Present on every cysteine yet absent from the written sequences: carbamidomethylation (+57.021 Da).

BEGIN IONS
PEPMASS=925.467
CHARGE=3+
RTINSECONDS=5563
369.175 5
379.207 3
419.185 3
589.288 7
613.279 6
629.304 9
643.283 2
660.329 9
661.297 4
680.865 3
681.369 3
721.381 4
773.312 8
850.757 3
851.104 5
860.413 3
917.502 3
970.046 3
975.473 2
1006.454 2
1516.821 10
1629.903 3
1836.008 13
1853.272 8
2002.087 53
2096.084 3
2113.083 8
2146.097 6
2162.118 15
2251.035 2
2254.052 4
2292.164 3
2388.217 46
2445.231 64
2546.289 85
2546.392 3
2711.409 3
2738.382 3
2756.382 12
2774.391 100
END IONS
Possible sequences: {"DITGPECPAGFIRPPLIM[Oxidation]LSVDGFR": "90%"}
Mods: oxidation on M18
Calculated mass: 2773.3931 Da
Intensity explained: 76%
Bond coverage: 10 of 24
Neutral mass: 2773.379 Da
Assignments: b4-H2O 369.175, y3 379.207, b6 613.279, y12(2+) 680.865, y12(2+)+i 681.369, b7 773.312, y16(2+) 917.502, y13 1516.821, y14 1629.903, y18 2002.087, y19 2162.118, y21 2388.217, y22 2445.231, y23 2546.289, precursor 2774.391

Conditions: Enzyme used for proteolysis: trypsin. The mass spectrometer was timsTOF Pro.